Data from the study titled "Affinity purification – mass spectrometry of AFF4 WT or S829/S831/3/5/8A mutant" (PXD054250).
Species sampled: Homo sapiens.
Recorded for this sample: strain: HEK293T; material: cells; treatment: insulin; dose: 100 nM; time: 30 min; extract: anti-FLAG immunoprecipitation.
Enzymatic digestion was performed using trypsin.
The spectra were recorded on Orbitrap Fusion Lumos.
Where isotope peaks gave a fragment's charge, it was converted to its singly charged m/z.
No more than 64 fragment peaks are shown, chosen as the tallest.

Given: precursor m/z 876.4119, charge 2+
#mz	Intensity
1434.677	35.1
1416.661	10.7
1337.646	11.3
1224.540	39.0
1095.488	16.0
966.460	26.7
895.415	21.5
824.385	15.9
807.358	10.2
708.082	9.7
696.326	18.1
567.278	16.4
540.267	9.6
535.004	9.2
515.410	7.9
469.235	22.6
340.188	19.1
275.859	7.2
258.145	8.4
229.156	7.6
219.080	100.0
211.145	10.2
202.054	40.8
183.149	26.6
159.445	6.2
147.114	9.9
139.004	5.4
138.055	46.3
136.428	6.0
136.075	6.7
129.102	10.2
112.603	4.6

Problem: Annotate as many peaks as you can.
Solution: y1 +K 147.114, y4 +YQE 567.278, y5 +E 696.326, y6 +Q 824.385, y7 +A 895.415, y8 +A 966.460, y9 +E 1095.488, y10 +E 1224.540, y11 +L 1337.646, y12 +P 1434.677, b2 +AM[+15.9949] 219.080, y1-18 129.102, y2-18 258.145, y6-17 807.358, y12-18 1416.661, PL-28 internal 183.149, PL internal 211.145, PLE internal 340.188, PLEEA internal 540.267, immonium Y 136.075

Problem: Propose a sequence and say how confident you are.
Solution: AM[+15.9949]VPLEEAAQEYQEK (0.99)

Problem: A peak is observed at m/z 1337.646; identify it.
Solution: m/z: 1337.646 | Ion: y11 | Description: the last 11 residues (LEEAAQEYQEK), charge 1+

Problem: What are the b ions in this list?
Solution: b2.

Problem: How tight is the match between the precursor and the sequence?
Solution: With a calculated m/z of 876.4115, the error comes to +0.5 ppm.